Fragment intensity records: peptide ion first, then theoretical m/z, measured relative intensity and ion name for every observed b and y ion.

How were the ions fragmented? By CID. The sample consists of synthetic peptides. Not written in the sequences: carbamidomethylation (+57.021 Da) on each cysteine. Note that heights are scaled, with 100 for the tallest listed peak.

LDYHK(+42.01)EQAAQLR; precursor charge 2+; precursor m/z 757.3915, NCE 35
288.2030 3 y2
416.2616 6 y3
487.2987 10 y4
529.2405 6 b4
558.3358 12 y5
561.8044 27 y9²⁺
643.3360 100 y10²⁺
686.3944 17 y6
699.3461 17 b5
700.8495 7 y11²⁺
815.4370 37 y7
828.3887 9 b6
956.4472 7 b7
985.5425 47 y8
1027.4844 7 b8
1098.5215 5 b9
1122.6014 4 y9
1226.5801 5 b10
1339.6641 4 b11

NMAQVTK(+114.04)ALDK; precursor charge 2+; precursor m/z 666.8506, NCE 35
246.0907 36 b2
262.1397 21 y2
317.1278 33 b3
375.2238 17 y3
395.2269 1 y6²⁺
444.2238 2 b7²⁺
445.1864 15 b4
446.2609 36 y4
479.7424 8 b8²⁺
508.7904 6 y8²⁺
536.2844 10 b9²⁺
544.2548 72 b5
593.7979 5 b10²⁺
609.8292 43 y10²⁺
645.3025 29 b6
688.3988 25 y5
789.4465 100 y6
887.4404 14 b7
888.5149 79 y7
958.4775 11 b8
1016.5735 57 y8
1071.5615 29 b9
1087.6106 66 y9
1186.5885 16 b10

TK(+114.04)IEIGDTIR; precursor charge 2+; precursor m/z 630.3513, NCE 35
281.1532 1 y5²⁺
288.2030 2 y2
344.1928 26 b2
389.2507 13 y3
457.2769 30 b3
458.7585 5 y8²⁺
504.2776 5 y4
561.2991 48 y5
579.8275 9 y9²⁺
586.3195 12 b4
674.3832 31 y6
699.4036 19 b5
756.4250 2 b6
803.4258 59 y7
871.4520 6 b7
916.5098 100 y8
972.4996 1 b8
1085.5837 3 b9

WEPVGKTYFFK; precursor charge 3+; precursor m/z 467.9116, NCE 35
316.1292 12 b2
353.1840 2 y5²⁺
441.2496 2 y3
495.2764 2 y8²⁺
543.8027 100 y9²⁺
604.3130 1 y4
608.3240 8 y10²⁺
705.3607 2 y5

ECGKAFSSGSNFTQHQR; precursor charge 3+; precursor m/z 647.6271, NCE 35
273.6207 2 b5²⁺
290.0805 2 b2
303.1775 14 y2
335.1750 5 y5²⁺
408.7092 8 y6²⁺
440.2365 20 y3
462.6976 2 b9²⁺
465.7307 5 y7²⁺
475.1969 3 b4
506.2137 3 b10²⁺
509.2467 5 y8²⁺
537.7574 5 y9²⁺
546.2341 5 b5
563.2351 6 b11²⁺
568.2950 48 y4
581.2734 12 y10²⁺
624.7894 15 y11²⁺
636.7693 100 b12²⁺
669.3427 28 y5
693.3025 3 b6
698.3237 23 y12²⁺
733.8422 55 y13²⁺
751.3224 3 b14²⁺
797.8896 9 y14²⁺
816.4111 9 y6
819.8519 6 b15²⁺
826.4004 45 y15²⁺
883.8812 5 b16²⁺
906.4157 5 y16²⁺
930.4540 5 y7
1125.4629 3 b11

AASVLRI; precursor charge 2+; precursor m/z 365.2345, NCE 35
132.1019 8 y1
143.0815 27 b2
230.1135 8 b3
288.2030 8 y2
294.1974 15 y5²⁺
299.6872 12 b6²⁺
329.1819 12 b4
401.2871 38 y3
500.3555 12 y4
587.3875 100 y5
598.3671 19 b6